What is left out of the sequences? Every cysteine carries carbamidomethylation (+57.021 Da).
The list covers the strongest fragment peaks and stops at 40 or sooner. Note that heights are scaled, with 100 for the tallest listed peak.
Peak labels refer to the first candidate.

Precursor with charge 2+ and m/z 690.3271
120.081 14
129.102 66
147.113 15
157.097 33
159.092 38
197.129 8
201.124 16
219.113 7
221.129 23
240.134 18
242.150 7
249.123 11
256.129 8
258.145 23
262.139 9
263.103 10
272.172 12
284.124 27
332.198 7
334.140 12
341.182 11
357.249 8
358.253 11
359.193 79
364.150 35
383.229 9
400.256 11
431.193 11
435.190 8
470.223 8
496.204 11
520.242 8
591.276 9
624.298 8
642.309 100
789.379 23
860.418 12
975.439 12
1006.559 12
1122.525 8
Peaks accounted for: 147.113 is y1 +K | 262.139 is y2 +D | 359.193 is y3 +P | 642.309 is y6 +PGE | 789.379 is y7 +F | 860.418 is y8 +A | 975.439 is y9 +D | 157.097 is b1 +[Carbamyl]-I | 258.145 is b2 +T | 520.242 is b4 +FD | 591.276 is b5 +A | 341.182 is y3-H2O | 470.223 is y4-H2O | 624.298 is y6-H2O | 240.134 is b2-H2O | 129.102 is a1 | 219.113 is int. AF | 221.129 is int. TF-CO | 249.123 is int. TF | 263.103 is int. FD | 284.124 is int. PGE | 334.140 is int. FDA | 364.150 is int. TFD | 431.193 is int. DAFP | 435.190 is int. TFDA | 496.204 is int. PGEPD | 120.081 is Imm-F
Best candidate: [Carbamyl]-ITFDAFPGEPDK
Confidence: almost certain
PTMs: carbamylation on the N-terminus; Precursor error: -0.6 ppm; Bond coverage: 9 of 11; Observed mass: 1378.640 Da

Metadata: The origin of the sample is Homo sapiens. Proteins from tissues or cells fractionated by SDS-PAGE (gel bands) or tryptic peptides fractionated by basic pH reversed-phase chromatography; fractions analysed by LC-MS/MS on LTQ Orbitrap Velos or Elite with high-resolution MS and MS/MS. The sample: clinical group: histologically normal; time: adult; material: monocytes; extract: basic reversed-phase peptide fractionation; method: basic reversed-phase fractionation, LTQ Orbitrap Elite; fraction: 09. Protease for the digest: trypsin. Fragmented by HCD.